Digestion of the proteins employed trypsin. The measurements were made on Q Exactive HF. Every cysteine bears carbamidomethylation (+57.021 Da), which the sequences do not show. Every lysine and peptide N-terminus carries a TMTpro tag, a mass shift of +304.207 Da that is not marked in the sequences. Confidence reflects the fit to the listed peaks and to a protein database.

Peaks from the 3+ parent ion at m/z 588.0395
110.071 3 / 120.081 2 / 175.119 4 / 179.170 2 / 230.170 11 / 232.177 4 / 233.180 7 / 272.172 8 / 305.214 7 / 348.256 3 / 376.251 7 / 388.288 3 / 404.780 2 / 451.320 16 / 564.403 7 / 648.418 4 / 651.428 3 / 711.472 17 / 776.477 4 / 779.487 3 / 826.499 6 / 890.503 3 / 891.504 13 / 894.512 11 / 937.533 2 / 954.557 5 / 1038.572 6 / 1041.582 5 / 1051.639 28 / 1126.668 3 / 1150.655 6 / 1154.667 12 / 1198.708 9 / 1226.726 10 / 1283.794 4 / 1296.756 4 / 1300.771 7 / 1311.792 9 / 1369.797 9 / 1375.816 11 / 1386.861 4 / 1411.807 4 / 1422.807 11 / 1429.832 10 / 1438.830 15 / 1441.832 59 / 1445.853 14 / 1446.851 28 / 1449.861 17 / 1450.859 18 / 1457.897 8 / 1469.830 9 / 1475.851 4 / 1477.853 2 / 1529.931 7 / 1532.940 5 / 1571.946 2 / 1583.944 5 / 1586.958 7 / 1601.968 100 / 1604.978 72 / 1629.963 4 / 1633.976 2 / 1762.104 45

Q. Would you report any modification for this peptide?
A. No, there is none to report.

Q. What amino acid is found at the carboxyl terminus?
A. Lysine, K.

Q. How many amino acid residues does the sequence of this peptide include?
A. It contains 7 residues.

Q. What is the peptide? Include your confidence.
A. AKQDFLK - near certain

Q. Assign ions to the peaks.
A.
| m/z | ion |
|---|---|
| 120.081 | immonium F |
| 305.214 | whole tag |
| 348.256 | a1 |
| 376.251 | b1 |
| 404.780 | b2^2 |
| 451.320 | y1 |
| 564.403 | y2 |
| 711.472 | y3 |
| 826.499 | y4 |
| 937.533 | y5-17 |
| 954.557 | y5 |
| 1051.639 | b4 |
| 1198.708 | b5 |
| 1283.794 | a6 |
| 1311.792 | b6 |
| 1386.861 | y6 |
| 1762.104 | precursor |

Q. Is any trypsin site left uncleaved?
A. The missed-cleavage count is 1, with no cut after K2.

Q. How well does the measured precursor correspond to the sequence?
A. The theoretical m/z is 588.0396, which gives an error of -0.2 ppm.

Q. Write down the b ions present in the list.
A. b1, b2, b4, b5 and b6.